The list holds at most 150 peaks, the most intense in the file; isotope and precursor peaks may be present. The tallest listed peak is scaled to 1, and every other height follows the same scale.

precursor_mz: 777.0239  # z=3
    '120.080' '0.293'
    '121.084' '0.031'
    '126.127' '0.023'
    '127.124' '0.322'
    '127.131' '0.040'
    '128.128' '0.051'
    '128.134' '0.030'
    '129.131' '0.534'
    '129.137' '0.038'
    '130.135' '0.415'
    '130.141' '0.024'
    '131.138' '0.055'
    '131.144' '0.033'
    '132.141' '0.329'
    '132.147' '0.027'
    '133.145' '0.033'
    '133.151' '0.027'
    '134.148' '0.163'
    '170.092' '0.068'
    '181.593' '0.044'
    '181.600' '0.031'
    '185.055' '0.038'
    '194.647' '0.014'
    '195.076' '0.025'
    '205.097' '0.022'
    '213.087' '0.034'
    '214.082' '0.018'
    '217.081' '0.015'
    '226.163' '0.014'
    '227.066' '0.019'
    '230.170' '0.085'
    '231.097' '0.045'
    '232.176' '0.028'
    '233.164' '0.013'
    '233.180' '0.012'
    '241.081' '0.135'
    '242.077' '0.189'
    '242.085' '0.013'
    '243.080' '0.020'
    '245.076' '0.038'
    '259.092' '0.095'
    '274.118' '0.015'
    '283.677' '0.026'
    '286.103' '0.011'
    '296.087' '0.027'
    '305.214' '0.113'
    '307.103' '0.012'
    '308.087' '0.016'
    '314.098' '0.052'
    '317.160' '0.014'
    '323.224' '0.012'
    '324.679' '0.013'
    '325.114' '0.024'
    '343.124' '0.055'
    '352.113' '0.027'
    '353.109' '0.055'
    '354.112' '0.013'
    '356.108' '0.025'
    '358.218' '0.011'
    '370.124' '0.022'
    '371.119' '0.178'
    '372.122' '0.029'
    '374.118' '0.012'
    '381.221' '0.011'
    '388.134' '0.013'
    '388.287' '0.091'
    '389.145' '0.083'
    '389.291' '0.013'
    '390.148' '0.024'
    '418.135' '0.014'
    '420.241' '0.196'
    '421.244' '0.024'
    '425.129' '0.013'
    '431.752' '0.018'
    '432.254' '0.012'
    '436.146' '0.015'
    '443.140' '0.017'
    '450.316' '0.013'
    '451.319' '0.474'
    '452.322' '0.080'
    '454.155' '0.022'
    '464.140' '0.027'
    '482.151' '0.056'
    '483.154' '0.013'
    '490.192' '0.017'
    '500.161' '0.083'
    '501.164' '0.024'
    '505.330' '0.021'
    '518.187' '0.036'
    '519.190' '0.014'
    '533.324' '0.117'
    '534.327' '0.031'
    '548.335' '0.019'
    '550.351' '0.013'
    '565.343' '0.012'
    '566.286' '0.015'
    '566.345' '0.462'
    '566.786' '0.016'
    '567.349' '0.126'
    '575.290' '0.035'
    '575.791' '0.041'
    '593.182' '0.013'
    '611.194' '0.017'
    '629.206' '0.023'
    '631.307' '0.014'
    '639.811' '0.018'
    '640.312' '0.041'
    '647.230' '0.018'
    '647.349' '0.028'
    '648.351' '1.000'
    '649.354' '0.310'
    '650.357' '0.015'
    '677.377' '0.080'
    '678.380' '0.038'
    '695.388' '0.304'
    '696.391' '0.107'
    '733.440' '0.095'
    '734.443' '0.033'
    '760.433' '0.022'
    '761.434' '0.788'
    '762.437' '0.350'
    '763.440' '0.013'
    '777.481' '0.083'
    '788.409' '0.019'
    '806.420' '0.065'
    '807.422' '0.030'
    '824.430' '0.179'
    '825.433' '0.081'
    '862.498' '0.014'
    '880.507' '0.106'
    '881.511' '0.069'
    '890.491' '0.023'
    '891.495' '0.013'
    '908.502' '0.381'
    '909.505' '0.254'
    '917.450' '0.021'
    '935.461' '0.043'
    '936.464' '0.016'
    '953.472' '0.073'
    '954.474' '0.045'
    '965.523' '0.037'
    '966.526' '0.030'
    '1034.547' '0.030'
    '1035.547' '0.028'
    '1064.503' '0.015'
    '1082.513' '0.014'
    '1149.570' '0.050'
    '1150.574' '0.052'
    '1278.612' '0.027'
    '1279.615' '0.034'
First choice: (tmtpro)-DIDLFGS(ph)DEEEEDK(tmtpro)
Confidence in the match: confident, 99%
Modifications: a TMTpro tag on the N-terminus, phosphorylation on S7 and a TMTpro tag on K14
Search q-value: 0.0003
Source protein: Elongation factor 1-delta (Eef1d, P57776)
Location: 156-169
Neutral mass: 2328.050 Da
Peak annotations: 648.351 (b3), 761.434 (b4), 129.131 (tag reporter), 451.319 (y1), 566.345 (y2), 130.135 (tag reporter), 908.502 (b5), 762.437 (b4 iso1), 132.141 (tag reporter), 127.124 (tag reporter), 649.354 (b3 iso1), 695.388 (y3), 120.080 (imm F), 909.505 (b5 iso1), 420.241 (b1), 824.430 (y4), 134.148 (tag reporter), 241.081 (internal-EE-H2O), 567.349 (y2 iso1), 533.324 (b2), 305.214 (cleaved tag), 696.391 (y3 iso1), 880.507 (a5), 733.440 (a4), 259.092 (internal-EE), 825.433 (y4 iso1), 452.322 (y1 iso1), 677.377 (y3-H2O), 953.472 (y5), 881.511 (a5 iso1), 806.420 (y4-H2O), 131.138 (tag reporter), 1150.574 (b8-H3PO4 iso1), 128.128 (tag reporter), 1149.570 (b8-H3PO4), 231.097 (internal-EE-CO), 954.474 (y5 iso1), 935.461 (y5-H2O), 127.131 (tag reporter), 245.076 (internal-DE), 129.137 (tag reporter), 678.380 (y3-H2O iso1), 965.523 (b6), 1279.615 (b9-H3PO4 iso1), 131.144 (tag reporter), 734.443 (a4 iso1), 133.145 (tag reporter), 534.327 (b2 iso1), 121.084 (imm F iso1), 1034.547 (b7-H3PO4), 807.422 (y4-H2O iso1), 128.134 (tag reporter), 966.526 (b6 iso1), 1035.547 (b7-H3PO4 iso1), 133.151 (tag reporter), 1278.612 (b9-H3PO4), 132.147 (tag reporter), 283.677 (y2(2+)), 356.108 (internal-DEE-H2O), 130.141 (tag reporter), 421.244 (b1 iso1), 890.491 (b5-H2O), 126.127 (tag reporter), 205.097 (internal-FG), 370.124 (internal-EEE-H2O), 505.330 (a2), 227.066 (internal-DE-H2O), 548.335 (y2-H2O), 936.464 (y5-H2O iso1), 1064.503 (y6-H2O), 217.081 (internal-DE-CO), 650.357 (b3 iso2), 1082.513 (y6), 226.163 (y1(2+)), 891.495 (b5-H2O iso1), 388.134 (internal-EEE), 763.440 (b4 iso2), 242.085 (internal-EE-H2O iso1), 374.118 (internal-DEE)

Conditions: The sample was sourced from Mus musculus. The sample: strain: Collaborative Cross strains (mixed in multiplex); material: heart; treatment: fasted 6 hours; extract: Fe-NTA phosphopeptide enrichment; multiplexed samples: male and female mice of 58 Collaborative Cross strains plus pooled reference. Protease: trypsin. The experiment used HCD for fragmentation.